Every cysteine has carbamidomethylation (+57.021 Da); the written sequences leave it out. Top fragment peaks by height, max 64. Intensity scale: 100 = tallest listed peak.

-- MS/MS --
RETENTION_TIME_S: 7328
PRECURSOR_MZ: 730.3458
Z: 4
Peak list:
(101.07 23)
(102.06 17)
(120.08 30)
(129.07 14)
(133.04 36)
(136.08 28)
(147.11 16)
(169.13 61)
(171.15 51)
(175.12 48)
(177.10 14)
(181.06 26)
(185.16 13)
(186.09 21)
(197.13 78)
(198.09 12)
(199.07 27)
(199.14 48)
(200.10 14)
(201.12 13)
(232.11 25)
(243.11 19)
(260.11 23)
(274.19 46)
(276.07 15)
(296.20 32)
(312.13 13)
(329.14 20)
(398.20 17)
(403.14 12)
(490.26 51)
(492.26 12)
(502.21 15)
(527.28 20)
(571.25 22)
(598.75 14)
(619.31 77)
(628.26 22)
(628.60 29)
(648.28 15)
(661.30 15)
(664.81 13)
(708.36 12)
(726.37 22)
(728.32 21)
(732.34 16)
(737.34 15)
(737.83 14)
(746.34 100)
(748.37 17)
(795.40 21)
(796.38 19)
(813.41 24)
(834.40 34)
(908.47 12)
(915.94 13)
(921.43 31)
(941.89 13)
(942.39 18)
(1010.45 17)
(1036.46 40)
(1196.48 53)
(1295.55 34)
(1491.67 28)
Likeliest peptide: VVAQEAQSLGGQCVPVVCDSSQESEVR - almost certain
Mass error: -0.2 ppm
Explained intensity: 73%
From protein: Dehydrogenase/reductase SDR family member 1 (DHRS1, Q96LJ7)
Location: 46-72
Taxon: Homo sapiens
Order not shown by the fragments: A3-E5, A6-Q7, L9-V14, P15-V16, S21-Q22, S24-E25
Assigned peaks:
101.07: imm(Q)
102.06: imm(E)
133.04: imm(C(cam))
169.13: int. VP-CO
171.15: a2
175.12: y1
186.09: int. GQ
197.13: int. VP
199.14: b2
200.10: int. AQ
201.12: int. SL
232.11: int. CV-CO
243.11: int. GGQ
260.11: int. CV
274.19: y2
276.07: int. CD
296.20: int. VPV
329.14: int. AQE
403.14: int. GGQC
490.26: y4
527.28: b5
571.25: int. PVVCD
598.75: y10++
619.31: y5
648.28: y11++
726.37: b7
737.34: y13-H2O++
737.83: y13-NH3++
746.34: y13++
795.40: b8-H2O
796.38: b8-NH3
813.41: b8
834.40: y7
921.43: y8
1036.46: y9
1196.48: y10
1295.55: y11
1491.67: y13

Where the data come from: In terms of species, the sample is from Homo sapiens. Sample conditions: material: colorectal tissue, microdissected cells (FFPE); clinical group: adenoma. The digest was prepared with trypsin. For these spectra the fragmentation method was HCD.